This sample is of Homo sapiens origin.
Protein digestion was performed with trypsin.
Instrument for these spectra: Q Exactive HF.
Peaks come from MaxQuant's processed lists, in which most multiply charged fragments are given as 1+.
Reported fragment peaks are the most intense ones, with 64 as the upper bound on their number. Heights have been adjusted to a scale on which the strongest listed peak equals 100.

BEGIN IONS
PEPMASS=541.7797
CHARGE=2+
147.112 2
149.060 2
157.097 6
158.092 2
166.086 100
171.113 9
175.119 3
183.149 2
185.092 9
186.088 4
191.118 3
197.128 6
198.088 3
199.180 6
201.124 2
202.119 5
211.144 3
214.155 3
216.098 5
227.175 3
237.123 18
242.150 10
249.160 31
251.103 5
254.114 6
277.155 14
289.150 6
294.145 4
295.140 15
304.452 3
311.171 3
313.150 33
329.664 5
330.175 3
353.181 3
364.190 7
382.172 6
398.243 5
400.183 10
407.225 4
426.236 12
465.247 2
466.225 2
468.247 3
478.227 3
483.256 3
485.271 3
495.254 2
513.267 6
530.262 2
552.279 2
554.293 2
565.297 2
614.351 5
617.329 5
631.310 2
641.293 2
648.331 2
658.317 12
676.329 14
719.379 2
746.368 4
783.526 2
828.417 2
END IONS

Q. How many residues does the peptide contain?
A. 10 amino acid residues.

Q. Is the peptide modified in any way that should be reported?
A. No, there is none to report.

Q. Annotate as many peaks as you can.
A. 157.097 = internal SP-CO | 166.086 = y1 | 171.113 = internal IG | 185.092 = internal SP | 198.088 = internal SQ-H2O | 214.155 = internal QI-CO | 216.098 = internal SQ | 237.123 = y2 | 242.150 = internal QI | 249.160 = a2 | 251.103 = internal YS | 277.155 = b2 | 294.145 = y3 | 295.140 = internal PSQ-H2O | 313.150 = internal PSQ | 364.190 = b3 | 400.183 = internal SPSQ | 407.225 = y4 | 426.236 = internal PSQI | 483.256 = internal PSQIG | 530.262 = b5-H2O | 554.293 = internal PSQIGA | 648.331 = a6 | 658.317 = b6-H2O | 676.329 = b6 | 719.379 = y7 | 828.417 = b8-H2O

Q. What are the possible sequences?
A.
* LYSPSQIGAF (near certain)

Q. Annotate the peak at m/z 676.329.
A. Ion b6 is the peak at m/z 676.329: the first 6 residues (LYSPSQ), charge 1+.